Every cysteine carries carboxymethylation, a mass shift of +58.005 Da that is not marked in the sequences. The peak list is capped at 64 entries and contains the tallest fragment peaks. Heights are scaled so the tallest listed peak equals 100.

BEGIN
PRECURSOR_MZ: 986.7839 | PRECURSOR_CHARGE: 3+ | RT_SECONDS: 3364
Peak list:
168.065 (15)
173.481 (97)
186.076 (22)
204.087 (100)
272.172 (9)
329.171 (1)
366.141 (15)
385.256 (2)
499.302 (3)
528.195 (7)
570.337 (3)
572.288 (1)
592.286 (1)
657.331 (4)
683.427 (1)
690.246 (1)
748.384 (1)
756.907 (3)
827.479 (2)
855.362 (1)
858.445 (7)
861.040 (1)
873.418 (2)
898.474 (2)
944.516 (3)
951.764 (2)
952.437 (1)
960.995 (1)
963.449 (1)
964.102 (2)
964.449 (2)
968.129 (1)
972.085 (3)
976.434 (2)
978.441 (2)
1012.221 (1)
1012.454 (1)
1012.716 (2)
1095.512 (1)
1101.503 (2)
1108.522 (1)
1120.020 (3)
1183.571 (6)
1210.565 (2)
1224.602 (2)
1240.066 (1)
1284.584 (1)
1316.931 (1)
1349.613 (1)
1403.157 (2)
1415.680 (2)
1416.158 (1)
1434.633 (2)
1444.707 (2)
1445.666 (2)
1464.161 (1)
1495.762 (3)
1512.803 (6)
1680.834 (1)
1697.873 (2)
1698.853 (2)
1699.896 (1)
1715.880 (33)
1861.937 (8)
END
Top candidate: ITDIEN(HexNAc4Hex3Fuc1)GSLANIPR picked at isotope +1, high, 90%
Calculated mass: 2956.3282 Da | Share of listed intensity explained: 57% | Bonds covered: 7 of 13 | Order not shown by the fragments: I1-E5, G7-S8, P13-R14
Fragment ions: 272.172 [y2], 385.256 [y3], 499.302 [y4], 570.337 [y5], 683.427 [y6], 827.479 [y8], 572.288 [b5], 1224.602 [b12-17], 168.065 [ox HexNAc-2H2O], 186.076 [ox HexNAc-H2O], 204.087 [ox HexNAc], 366.141 [ox HexHexNAc], 528.195 [ox Hex2HexNAc], 756.907 [Y0(2+)], 858.445 [Y1(2+)], 1512.803 [Y0], 1715.880 [Y1], 1861.937 [Y1+Fuc]

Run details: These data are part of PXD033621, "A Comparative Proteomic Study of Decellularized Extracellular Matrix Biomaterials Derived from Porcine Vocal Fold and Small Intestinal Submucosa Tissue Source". Sample source (organism): Sus scrofa. The sample: material: small intestinal submucosa; treatment: decellularized (commercial). Digestion enzyme: trypsin. Spectra from Orbitrap Fusion.